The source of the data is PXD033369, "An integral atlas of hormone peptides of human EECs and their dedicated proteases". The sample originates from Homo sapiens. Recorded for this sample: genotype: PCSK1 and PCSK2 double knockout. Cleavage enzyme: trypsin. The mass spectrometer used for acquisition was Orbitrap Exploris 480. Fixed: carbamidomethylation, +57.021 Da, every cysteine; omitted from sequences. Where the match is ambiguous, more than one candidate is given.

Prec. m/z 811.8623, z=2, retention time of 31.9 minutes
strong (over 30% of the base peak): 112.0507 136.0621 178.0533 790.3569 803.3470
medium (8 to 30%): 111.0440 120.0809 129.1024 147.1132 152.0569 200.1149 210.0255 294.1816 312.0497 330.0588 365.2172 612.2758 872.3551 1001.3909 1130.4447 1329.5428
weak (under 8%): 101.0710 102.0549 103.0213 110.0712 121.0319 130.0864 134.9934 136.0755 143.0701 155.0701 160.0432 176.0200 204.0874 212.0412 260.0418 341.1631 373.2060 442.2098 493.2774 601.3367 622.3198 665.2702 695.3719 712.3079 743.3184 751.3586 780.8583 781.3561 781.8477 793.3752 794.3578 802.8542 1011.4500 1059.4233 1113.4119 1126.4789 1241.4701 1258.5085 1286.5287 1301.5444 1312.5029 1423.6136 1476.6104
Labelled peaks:
y1 +K 147.1132
y2 +F 294.1816
y3 +A 365.2172
y4 +Q 493.2774
y5 +E 622.3198
y6 +E 751.3586
y8 +ME 1011.4500
y9 +D 1126.4789
y12 +PAE 1423.6136
y12(2+) 712.3079
b1 +[Carbamyl]-R 200.1149
b5 612.2758
b6 +M 743.3184
b7 +E 872.3551
b8 +E 1001.3909
b9 +E 1130.4447
b10 +Q 1258.5085
b11 +A 1329.5428
b11(2+) 665.2702
b12 +F 1476.6104
y1-H2O 129.1024
y1-NH3 130.0864
b9-NH3 1113.4119
b10-NH3 1241.4701
b11-NH3 1312.5029
a11 1301.5444
prec-H2O(2+) 802.8542
prec-NH3(2+) 803.3470
imm Q 101.0710
imm E 102.0549
imm F 120.0809
Peptide call: [Carbamyl]-RPAEDMEEEQAFK
Confidence: favoured, 75%
Measured neutral mass: 1621.710 Da